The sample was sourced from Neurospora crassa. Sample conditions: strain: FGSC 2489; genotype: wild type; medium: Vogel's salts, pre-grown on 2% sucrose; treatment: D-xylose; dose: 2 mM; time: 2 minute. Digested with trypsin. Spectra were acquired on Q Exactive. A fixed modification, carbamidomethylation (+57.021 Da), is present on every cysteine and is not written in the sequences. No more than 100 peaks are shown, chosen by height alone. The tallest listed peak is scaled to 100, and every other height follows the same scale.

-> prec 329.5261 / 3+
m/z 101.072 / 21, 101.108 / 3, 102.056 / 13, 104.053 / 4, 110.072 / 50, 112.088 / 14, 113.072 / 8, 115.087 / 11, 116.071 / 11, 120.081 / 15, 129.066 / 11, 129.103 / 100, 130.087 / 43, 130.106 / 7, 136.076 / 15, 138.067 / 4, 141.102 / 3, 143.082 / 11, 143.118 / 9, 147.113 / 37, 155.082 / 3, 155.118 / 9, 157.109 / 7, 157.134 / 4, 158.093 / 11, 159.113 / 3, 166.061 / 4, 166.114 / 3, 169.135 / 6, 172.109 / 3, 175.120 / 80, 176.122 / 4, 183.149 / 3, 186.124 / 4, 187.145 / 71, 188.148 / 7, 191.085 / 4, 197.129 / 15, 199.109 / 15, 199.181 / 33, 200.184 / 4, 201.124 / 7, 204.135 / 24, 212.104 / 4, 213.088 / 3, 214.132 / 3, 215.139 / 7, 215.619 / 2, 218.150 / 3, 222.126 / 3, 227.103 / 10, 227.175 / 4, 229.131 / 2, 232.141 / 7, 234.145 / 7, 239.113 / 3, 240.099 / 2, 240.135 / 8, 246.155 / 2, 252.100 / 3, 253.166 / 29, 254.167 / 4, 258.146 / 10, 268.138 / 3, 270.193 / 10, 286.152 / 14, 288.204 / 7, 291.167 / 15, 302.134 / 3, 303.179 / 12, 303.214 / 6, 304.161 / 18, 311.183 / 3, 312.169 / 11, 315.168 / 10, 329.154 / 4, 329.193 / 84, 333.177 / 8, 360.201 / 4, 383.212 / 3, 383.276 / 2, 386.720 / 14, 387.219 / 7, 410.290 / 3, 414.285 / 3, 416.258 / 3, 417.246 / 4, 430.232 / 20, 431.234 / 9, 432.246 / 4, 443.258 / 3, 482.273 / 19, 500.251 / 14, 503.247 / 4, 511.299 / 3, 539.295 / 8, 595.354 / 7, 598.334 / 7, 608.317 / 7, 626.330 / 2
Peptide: TLIDGAIGAR
Chance of being right: 0.80
Measured neutral mass: 985.556 Da
Peak annotations: {"175.120": "y1", "246.155": "y2", "303.179": "y3", "416.258": "y4", "386.720": "y8++", "215.139": "b2", "443.258": "b4", "157.109": "y1-H2O", "158.093": "y1-NH3", "229.131": "y2-NH3", "286.152": "y3-NH3", "197.129": "b2-H2O", "187.145": "a2", "112.088": "immonium R-NH3", "176.122": "y1 M+1", "188.148": "a2 M+1", "387.219": "y8++ M+1"}